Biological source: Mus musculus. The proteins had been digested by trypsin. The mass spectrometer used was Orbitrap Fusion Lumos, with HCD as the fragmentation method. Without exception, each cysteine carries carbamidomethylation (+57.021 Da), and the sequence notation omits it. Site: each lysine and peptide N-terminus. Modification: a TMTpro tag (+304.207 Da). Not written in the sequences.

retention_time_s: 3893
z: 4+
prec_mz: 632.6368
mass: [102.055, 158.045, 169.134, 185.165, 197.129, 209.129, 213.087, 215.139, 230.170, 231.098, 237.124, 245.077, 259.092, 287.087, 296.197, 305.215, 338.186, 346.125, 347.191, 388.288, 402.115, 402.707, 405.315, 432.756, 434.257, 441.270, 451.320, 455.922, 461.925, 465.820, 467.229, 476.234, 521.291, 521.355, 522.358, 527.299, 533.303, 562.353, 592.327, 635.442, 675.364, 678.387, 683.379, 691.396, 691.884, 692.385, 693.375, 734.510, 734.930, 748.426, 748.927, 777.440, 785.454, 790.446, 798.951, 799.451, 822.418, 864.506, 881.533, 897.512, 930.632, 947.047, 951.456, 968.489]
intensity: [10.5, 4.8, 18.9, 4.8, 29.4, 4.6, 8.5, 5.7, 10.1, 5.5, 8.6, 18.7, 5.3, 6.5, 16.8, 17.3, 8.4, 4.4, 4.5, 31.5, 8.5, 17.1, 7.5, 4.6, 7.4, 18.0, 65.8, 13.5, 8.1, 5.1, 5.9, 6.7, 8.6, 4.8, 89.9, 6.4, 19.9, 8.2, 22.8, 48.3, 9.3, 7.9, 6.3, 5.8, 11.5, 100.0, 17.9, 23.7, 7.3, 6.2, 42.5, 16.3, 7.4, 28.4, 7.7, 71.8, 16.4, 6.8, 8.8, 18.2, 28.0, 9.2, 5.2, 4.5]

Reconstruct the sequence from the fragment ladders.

At charge 4+, a precursor m/z of 632.6368 gives a neutral mass of 2526.518 Da.

We read the y series from the C-terminus, starting from water plus a proton (19.018):
y1 451.320: +432.302 = K(+304.21)
y2 522.358: +71.038 = A
y3 635.442: +113.084 = L/I
y4 734.510: +99.068 = V
y6 930.632: +196.122 = a mass that would fit P + V
Last y ion to MH+: 1596.89 = a gap, left open

b series, N-terminal residue first, counted from a proton (1.007):
b1 434.257: +433.250 = E with the terminal +304.21
b2 521.291: +87.034 = S
b3 592.327: +71.036 = A
b4 693.375: +101.048 = T
b5 822.418: +129.043 = E
b6 951.456: +129.038 = E

Between the cleavages of b 951.456 and y 930.632, by the precursor mass: 646.44 = a gap, left open

From these steps alone: ESATEE<646.44><196.122>VLAK. Mass does not tell L from I, so L stands for either.

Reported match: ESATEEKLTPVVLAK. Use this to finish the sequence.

K(tmtpro)LT accounts for the 646.44 gap (calc. 646.434).
PV accounts for the 196.122 gap (calc. 196.121).
The peptide's calculated mass is 2526.509 Da.

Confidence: 0.99
Labelled peaks: 102.055 is imm(E); 169.134 is int(PV-CO); 197.129 is int(PV); 213.087 is int(TE-H2O); 215.139 is int(LT); 231.098 is int(TE); 259.092 is int(EE); 296.197 is int(PVV); 305.215 is cleaved tag; 434.257 is b1; 451.320 is y1; 465.820 is y6++; 521.291 is b2; 522.358 is y2; 562.353 is int(EK); 592.327 is b3; 635.442 is y3; 675.364 is b4-H2O; 683.379 is b7-H2O++; 691.396 is int(EEK); 692.385 is b7++; 693.375 is b4; 734.510 is y4; 748.927 is b8++; 790.446 is b9-H2O++; 799.451 is b9++; 822.418 is b5; 897.512 is b11++; 930.632 is y6; 947.047 is b12++; 951.456 is b6